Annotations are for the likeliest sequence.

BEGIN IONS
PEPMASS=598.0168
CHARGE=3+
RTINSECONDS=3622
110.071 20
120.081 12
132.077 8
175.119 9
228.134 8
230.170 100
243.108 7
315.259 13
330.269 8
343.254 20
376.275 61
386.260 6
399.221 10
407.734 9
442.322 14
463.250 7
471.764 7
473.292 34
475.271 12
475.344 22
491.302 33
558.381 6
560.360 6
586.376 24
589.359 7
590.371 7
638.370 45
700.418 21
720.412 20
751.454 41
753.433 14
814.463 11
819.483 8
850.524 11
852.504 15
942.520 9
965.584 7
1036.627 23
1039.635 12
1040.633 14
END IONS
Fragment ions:
230.170  tag ion
376.275  y1+
638.370  y3+
751.454  y4+
473.292  b2+
491.302  y2+
586.376  b3+
700.418  b4+
120.081  Imm-F
814.463  b5+
850.524  y5+
399.221  b5-NH3++
407.734  b5++
942.520  b6+
228.134  int. LN
463.250  b6-NH3++
243.108  int. NQ
471.764  b6++
558.381  a3+
Hits:
1. DK[TMT6plex]LNNQVLFDK[TMT6plex], probability 99%
Molecular formula: C75[13C]8H136N18[15N]2O23
Monoisotopic mass: 1791.0296 Da
Share of listed intensity explained: 63%
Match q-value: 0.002
From protein: Small ribosomal subunit protein eS25 (RpS25, P48588)

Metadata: The sample was obtained from Drosophila melanogaster. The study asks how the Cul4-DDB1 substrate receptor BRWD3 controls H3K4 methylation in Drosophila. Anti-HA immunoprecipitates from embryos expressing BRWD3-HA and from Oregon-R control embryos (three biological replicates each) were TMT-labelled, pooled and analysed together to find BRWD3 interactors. Experimental condition: material: embryos; time: 18-24 h after egg laying; extract: anti-HA immunoprecipitation; mixed conditions: BRWD3-HA IP and Oregon-R control IP, 3 replicates each. Digestion was done with trypsin. Recorded with HCD fragmentation (instrument: Orbitrap Fusion).